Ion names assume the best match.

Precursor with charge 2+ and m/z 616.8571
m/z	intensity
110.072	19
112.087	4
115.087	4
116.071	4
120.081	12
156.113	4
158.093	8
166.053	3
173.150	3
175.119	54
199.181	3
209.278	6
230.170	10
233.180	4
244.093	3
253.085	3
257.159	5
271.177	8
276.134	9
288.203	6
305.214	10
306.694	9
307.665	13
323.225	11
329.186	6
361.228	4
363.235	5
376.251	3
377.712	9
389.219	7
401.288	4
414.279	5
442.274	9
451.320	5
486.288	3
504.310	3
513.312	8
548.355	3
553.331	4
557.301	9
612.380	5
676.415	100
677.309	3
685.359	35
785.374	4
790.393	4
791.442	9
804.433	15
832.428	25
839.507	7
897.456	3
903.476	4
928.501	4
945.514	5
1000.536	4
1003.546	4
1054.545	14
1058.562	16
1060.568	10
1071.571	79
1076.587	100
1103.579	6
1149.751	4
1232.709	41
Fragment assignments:
- 110.07: immonium H
- 112.09: immonium R-NH3
- 120.08: immonium F
- 158.09: y1-NH3
- 175.12: y1
- 244.09: DGA internal
- 271.18: y2-NH3
- 276.13: GAF internal
- 288.20: y2
- 305.21: whole tag
- 389.22: GAFL internal
- 401.29: y3
- 414.28: a1
- 442.27: b1
- 548.36: y4
- 557.30: b2
- 676.42: y6
- 685.36: b4
- 791.44: y7
- 804.43: a5
- 832.43: b5
- 945.51: b6
- 1232.71: precursor
Ranked matches:
#1 [+304.2071]-HDGAFLIR, probability 0.99
PTMs: a TMTpro tag on the N-terminus | Molecular formula: C50[13C]7H90N14[15N]2O14 | Calculated mass: 1231.6998 Da | Intensity explained: 50% | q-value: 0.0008 | Source protein: Growth factor receptor-bound protein 2 (GRB2, P62993) | Organism: Homo sapiens | Order not shown by the fragments: G3-A4

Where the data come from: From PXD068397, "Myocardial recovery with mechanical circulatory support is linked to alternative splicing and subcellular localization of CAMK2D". The sample derives from Homo sapiens. Cleaved with trypsin. Mass spectrometer: Q Exactive HF-X. Fragment peaks have been charge-reduced to 1+ wherever their charge could be determined.